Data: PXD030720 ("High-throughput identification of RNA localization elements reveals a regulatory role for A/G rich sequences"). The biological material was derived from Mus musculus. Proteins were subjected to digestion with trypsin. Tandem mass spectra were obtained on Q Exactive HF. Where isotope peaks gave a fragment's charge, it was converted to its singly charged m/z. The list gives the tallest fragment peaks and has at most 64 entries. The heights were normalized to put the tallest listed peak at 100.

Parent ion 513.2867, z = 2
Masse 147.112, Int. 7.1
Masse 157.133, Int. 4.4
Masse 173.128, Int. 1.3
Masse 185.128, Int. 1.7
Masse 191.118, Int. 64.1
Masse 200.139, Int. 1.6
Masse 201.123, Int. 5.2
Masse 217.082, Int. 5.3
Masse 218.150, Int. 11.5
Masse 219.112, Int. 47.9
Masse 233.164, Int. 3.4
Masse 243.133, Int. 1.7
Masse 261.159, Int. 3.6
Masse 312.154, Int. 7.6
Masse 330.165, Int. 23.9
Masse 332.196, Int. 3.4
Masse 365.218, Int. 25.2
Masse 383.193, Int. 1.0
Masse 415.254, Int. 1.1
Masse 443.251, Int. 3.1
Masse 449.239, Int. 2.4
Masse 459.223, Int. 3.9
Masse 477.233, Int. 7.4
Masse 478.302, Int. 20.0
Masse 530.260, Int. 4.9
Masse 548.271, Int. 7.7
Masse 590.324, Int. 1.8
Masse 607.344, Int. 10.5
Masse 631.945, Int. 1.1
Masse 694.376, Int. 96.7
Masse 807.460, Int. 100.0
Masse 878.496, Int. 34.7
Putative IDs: {"FAISELFAK": "99%"}
Formula: C50H76N10O13
Bonds covered: 8 of 8
From protein: Nucleolin (Ncl, P09405)
Position in protein: 327-335
Taxon: Mus musculus
Residues whose order the peaks leave open: none
Marked peaks:
Masse 147.112, Int. 7.1 [y1]
Masse 157.133, Int. 4.4 [AI-CO internal]
Masse 173.128, Int. 1.3 [?]
Masse 185.128, Int. 1.7 [AI internal]
Masse 191.118, Int. 64.1 [a2]
Masse 200.139, Int. 1.6 [y2-H2O]
Masse 201.123, Int. 5.2 [y2-NH3]
Masse 217.082, Int. 5.3 [SE internal]
Masse 218.150, Int. 11.5 [y2]
Masse 219.112, Int. 47.9 [b2]
Masse 233.164, Int. 3.4 [LF-CO internal]
Masse 243.133, Int. 1.7 [EL internal]
Masse 261.159, Int. 3.6 [LF internal]
Masse 312.154, Int. 7.6 [ISE-H2O internal]
Masse 330.165, Int. 23.9 [ISE internal]
Masse 332.196, Int. 3.4 [b3]
Masse 365.218, Int. 25.2 [y3]
Masse 383.193, Int. 1.0 [?]
Masse 415.254, Int. 1.1 [?]
Masse 443.251, Int. 3.1 [ISEL internal]
Masse 449.239, Int. 2.4 [?]
Masse 459.223, Int. 3.9 [?]
Masse 477.233, Int. 7.4 [SELF internal]
Masse 478.302, Int. 20.0 [y4]
Masse 530.260, Int. 4.9 [b5-H2O]
Masse 548.271, Int. 7.7 [b5]
Masse 590.324, Int. 1.8 [?]
Masse 607.344, Int. 10.5 [y5]
Masse 631.945, Int. 1.1 [?]
Masse 694.376, Int. 96.7 [y6]
Masse 807.460, Int. 100.0 [y7]
Masse 878.496, Int. 34.7 [y8]